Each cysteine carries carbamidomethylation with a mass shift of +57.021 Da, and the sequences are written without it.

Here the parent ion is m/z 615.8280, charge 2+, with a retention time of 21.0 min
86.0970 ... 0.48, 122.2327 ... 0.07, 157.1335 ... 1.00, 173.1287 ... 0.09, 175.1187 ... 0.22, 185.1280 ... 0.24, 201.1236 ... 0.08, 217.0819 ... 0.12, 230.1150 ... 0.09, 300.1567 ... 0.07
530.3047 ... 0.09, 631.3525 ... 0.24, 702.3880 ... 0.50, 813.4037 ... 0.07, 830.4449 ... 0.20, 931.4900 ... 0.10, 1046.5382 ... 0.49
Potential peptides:
1. AIDTQATNLQR (confident)
Mods: none | Chemical formula: C50H87N17O19 | Monoisotopic mass: 1229.6364 Da | Matched intensity: 81% | Backbone bonds with an ion: 7 of 10 | Order taken from the database: A1-I2, N8-Q10
Ions assigned:
* 157.1335 = a2
* 702.3880 = y6
* 86.0970 = imm. L/I
* 185.1280 = b2
* 631.3525 = y5
* 175.1187 = y1
* 830.4449 = y7
* 217.0819 = int(DT)
* 931.4900 = y8
* 530.3047 = y4
* 230.1150 = int(TQ)
* 300.1567 = b3

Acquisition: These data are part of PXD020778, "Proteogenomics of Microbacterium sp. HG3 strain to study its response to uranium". Sample source (organism): Microbacterium sp. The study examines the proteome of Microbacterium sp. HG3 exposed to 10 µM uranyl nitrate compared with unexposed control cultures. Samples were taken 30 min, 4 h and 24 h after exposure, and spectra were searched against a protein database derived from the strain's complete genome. Recorded for this sample: strain: HG3. The digest was prepared with trypsin. These spectra were measured on Q Exactive HF.